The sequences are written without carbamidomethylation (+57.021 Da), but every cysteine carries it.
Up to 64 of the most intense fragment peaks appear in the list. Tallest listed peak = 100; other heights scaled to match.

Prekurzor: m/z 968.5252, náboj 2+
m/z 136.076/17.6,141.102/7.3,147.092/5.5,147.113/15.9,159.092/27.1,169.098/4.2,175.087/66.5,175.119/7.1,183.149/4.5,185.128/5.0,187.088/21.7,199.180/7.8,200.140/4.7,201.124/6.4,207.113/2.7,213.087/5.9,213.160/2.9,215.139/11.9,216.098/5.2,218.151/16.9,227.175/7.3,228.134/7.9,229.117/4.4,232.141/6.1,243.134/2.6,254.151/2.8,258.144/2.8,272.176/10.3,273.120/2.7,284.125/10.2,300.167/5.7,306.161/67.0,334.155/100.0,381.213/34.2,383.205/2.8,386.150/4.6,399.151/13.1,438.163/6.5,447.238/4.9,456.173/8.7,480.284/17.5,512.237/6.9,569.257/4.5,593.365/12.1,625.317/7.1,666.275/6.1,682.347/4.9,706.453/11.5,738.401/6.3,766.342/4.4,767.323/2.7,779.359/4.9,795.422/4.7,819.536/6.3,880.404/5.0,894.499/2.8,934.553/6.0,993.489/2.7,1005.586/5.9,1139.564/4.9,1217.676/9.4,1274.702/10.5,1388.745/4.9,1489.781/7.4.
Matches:
  FWITNGPDADILLVYAK (confidence 0.99)
Mods: none
Error: +11.2 ppm
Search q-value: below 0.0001
Neutral mass: 1935.036 Da
Order taken from the database: F1-W2, P7-D8
Fragment ions:
147.113	y1
218.151	y2
381.213	y3
480.284	y4
593.365	y5
706.453	y6
819.536	y7
934.553	y8
1005.586	y9
1217.676	y11
1274.702	y12
1388.745	y13
1489.781	y14
334.155	b2
447.238	b3
200.140	y2-H2O
201.124	y2-NH3
306.161	a2
199.180	int IL-CO
213.087	int PD
213.160	int LV
215.139	int IT
216.098	int TN
227.175	int IL
229.117	int DI
273.120	int TNG
284.125	int PDA
399.151	int PDAD
512.237	int PDADI
625.317	int PDADIL
136.076	imm Y
159.092	imm W

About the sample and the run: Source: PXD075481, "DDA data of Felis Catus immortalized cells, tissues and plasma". The sample comes from Felis catus. Sample conditions: material: brain tissue; health: healthy. Digestion: trypsin. The instrument in this experiment was Q Exactive HF; ions were fragmented by HCD.